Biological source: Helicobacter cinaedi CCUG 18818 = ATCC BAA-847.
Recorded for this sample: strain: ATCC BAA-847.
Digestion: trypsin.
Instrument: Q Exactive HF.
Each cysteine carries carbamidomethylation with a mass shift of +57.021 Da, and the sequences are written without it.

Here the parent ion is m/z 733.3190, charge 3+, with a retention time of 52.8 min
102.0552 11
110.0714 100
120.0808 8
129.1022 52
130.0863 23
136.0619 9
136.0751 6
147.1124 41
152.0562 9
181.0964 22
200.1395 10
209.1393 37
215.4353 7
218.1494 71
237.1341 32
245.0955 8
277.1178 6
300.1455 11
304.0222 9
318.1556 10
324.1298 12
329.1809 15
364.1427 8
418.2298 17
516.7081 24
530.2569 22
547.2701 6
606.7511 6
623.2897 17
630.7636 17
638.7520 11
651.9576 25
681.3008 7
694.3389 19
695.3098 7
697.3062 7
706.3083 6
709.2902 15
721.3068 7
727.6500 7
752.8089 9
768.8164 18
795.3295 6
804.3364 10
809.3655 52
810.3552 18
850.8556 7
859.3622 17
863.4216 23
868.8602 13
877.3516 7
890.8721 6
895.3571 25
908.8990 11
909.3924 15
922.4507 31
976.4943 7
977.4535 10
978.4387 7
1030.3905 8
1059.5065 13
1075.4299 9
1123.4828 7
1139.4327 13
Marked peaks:
102.0552  E immonium
110.0714  H immonium
120.0808  F immonium
129.1022  y1-H2O
130.0863  y1-NH3
147.1124  y1
181.0964  b2-CH4SO
200.1395  y2-H2O
209.1393  internal HV-CO
218.1494  y2
237.1341  internal HV
245.0955  b2
277.1178  internal FE
318.1556  b3-CH4SO
324.1298  internal GEH
329.1809  y3-H2O
364.1427  b3-H2O
418.2298  y4
530.2569  y9++
547.2701  y5
623.2897  y11++
638.7520  b11++
651.9576  y17+++
694.3389  y6
727.6500  p-NH3+++
752.8089  b13++
809.3655  y7
850.8556  y15-NH3++
859.3622  y15++
908.8990  y16++
922.4507  y8
1059.5065  y9
1139.4327  b10
Possible peptides:
- M(+15.99)PHVNNEDGEHIDFEAEAK (99%)
Mods: oxidation on M1
Chemical formula: C92H136N26O35S
Intensity explained: 69%
Measured neutral mass: 2196.935 Da